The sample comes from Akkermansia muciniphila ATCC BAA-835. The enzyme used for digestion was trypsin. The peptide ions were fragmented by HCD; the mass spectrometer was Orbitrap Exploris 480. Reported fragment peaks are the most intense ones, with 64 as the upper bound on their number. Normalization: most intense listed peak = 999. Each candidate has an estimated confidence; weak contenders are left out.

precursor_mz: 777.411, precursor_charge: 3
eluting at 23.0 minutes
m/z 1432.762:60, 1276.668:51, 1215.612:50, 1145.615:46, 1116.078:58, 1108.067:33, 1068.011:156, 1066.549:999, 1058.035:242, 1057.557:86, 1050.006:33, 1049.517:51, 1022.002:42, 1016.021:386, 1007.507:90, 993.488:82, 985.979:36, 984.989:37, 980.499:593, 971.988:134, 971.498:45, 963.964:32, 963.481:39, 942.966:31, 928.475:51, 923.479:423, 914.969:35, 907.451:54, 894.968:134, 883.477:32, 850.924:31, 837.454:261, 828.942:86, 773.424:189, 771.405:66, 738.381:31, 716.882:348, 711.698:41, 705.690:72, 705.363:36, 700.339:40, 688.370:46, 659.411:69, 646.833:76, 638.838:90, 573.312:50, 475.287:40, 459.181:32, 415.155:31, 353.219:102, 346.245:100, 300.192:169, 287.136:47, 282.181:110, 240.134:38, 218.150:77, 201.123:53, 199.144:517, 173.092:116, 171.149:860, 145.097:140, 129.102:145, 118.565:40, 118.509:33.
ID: VVTANGDQLGVMNTRDALEKAK
Assignment confidence: 99%
Cleavages seen: 16 of 21
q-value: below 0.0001
Protein match: Translation initiation factor IF-3 (infC, B2UMJ5)
Protein positions: 34-55
What each peak is:
m/z 1432.762:60 "y13", 1276.668:51 "y11", 1215.612:50 "none", 1145.615:46 "none", 1116.078:58 "y21(2+)", 1108.067:33 "none", 1068.011:156 "none", 1066.549:999 "y20(2+)", 1058.035:242 "y20-17(2+)", 1057.557:86 "none", 1050.006:33 "none", 1049.517:51 "none", 1022.002:42 "none", 1016.021:386 "y19(2+)", 1007.507:90 "y19-17(2+)", 993.488:82 "none", 985.979:36 "none", 984.989:37 "none", 980.499:593 "y18(2+)", 971.988:134 "y18-17(2+)", 971.498:45 "y18-18(2+)", 963.964:32 "none", 963.481:39 "none", 942.966:31 "none", 928.475:51 "b18(2+)", 923.479:423 "y17(2+)", 914.969:35 "y17-17(2+)", 907.451:54 "none", 894.968:134 "y16(2+)", 883.477:32 "none", 850.924:31 "none", 837.454:261 "y15(2+)", 828.942:86 "y15-17(2+)", 773.424:189 "y14(2+)", 771.405:66 "precursor-18(3+)", 738.381:31 "none", 716.882:348 "y13(2+)", 711.698:41 "none", 705.690:72 "none", 705.363:36 "none", 700.339:40 "none", 688.370:46 "y12(2+)", 659.411:69 "y6", 646.833:76 "none", 638.838:90 "y11(2+)", 573.312:50 "y10(2+)", 475.287:40 "y4", 459.181:32 "none", 415.155:31 "int(NGDQ)", 353.219:102 "b4-18", 346.245:100 "y3", 300.192:169 "b3", 287.136:47 "int(TAN)", 282.181:110 "b3-18", 240.134:38 "none", 218.150:77 "y2", 201.123:53 "y2-17", 199.144:517 "b2", 173.092:116 "int(TA)", 171.149:860 "a2", 145.097:140 "int(TA-28)", 129.102:145 "y1-18", 118.565:40 "none", 118.509:33 "none".